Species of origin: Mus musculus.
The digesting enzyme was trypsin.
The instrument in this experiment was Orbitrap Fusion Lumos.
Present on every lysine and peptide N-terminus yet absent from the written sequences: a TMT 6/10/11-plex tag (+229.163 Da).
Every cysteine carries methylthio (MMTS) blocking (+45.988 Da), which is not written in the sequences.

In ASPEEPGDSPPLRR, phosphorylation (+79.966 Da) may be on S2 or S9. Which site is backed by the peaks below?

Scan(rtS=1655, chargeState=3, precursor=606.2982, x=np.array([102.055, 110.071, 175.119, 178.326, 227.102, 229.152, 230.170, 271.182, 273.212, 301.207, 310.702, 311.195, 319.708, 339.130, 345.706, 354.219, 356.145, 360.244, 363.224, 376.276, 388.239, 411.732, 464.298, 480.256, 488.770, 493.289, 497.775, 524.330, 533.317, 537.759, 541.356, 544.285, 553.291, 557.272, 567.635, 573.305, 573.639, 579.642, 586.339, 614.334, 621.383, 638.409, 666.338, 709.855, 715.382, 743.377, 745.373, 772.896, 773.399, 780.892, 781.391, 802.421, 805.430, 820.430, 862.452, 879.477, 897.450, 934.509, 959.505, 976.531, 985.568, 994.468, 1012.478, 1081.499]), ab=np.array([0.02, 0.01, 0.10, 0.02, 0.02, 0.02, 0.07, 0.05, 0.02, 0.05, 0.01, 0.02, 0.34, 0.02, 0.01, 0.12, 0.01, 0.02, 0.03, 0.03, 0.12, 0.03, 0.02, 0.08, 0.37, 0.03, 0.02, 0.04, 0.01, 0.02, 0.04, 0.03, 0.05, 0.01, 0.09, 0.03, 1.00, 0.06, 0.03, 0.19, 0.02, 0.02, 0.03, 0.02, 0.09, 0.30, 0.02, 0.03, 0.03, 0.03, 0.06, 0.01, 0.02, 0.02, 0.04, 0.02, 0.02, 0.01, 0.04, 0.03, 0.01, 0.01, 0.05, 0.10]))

The site is S9, and the peptide is written ASPEEPGDS(+79.97)PPLRR. S9 accounts for b(2) at 388.239, b(4) at 614.334 and b(5) at 743.377, which S2 cannot do.

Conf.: near certain
Annotation: 102.055 immonium E, 175.119 y(1), 227.102 int(PE), 230.170 whole tag, 271.182 y(4)^2+, 273.212 a(1), 301.207 b(1), 311.195 y(5)-NH3^2+, 319.708 y(5)^2+, 354.219 y(6)-H3PO4^2+, 356.145 int(PEE), 360.244 a(2), 388.239 b(2), 411.732 y(7)-H3PO4^2+, 464.298 int(PPLR), 488.770 y(9)-H3PO4^2+, 524.330 y(4)-NH3, 537.759 y(9)^2+, 541.356 y(4), 553.291 y(10)-H3PO4^2+, 573.639 p-H3PO4^3+, 586.339 a(4), 614.334 b(4), 621.383 y(5)-NH3, 638.409 y(5), 666.338 y(12)-H3PO4^2+, 709.855 y(13)-H3PO4^2+, 715.382 a(5), 743.377 b(5), 772.896 b(13)-H3PO4^2+, 773.399 b(13)-H3PO4^2+ isotope, 879.477 y(8)-H3PO4, 897.450 b(7), 976.531 y(9)-H3PO4, 994.468 b(8)-H2O, 1012.478 b(8), 1081.499 b(9)-H3PO4